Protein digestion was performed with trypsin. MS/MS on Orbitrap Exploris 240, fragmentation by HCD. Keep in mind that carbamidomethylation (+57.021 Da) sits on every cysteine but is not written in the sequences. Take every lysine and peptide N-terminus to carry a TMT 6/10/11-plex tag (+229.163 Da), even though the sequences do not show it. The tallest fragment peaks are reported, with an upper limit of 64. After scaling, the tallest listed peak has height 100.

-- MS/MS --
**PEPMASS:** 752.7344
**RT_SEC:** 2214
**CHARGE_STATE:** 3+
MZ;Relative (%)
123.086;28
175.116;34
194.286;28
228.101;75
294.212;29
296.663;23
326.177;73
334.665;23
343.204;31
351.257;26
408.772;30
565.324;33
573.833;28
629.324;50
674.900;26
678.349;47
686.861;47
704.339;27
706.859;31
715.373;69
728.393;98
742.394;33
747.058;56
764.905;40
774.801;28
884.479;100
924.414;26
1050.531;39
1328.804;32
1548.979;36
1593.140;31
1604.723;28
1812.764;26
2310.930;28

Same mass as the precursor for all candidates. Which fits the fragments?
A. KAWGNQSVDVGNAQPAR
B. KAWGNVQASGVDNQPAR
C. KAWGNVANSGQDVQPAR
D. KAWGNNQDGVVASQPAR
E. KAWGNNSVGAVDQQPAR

D, namely KAWGNNQDGVVASQPAR. Matching b and y ions: 5 for A, 5 for B, 5 for C, 10 for D and 6 for E.

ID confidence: 0.99
Annotated peaks: y1 = 175.116, b1²⁺ = 294.212, y3-NH3 = 326.177, y3 = 343.204, b6²⁺ = 565.324, y6 = 629.324, b8-NH3²⁺ = 678.349, b8²⁺ = 686.861, b9-NH3²⁺ = 706.859, b9²⁺ = 715.373, y7 = 728.393, precursor-NH3³⁺ = 747.058, b10²⁺ = 764.905, y9 = 884.479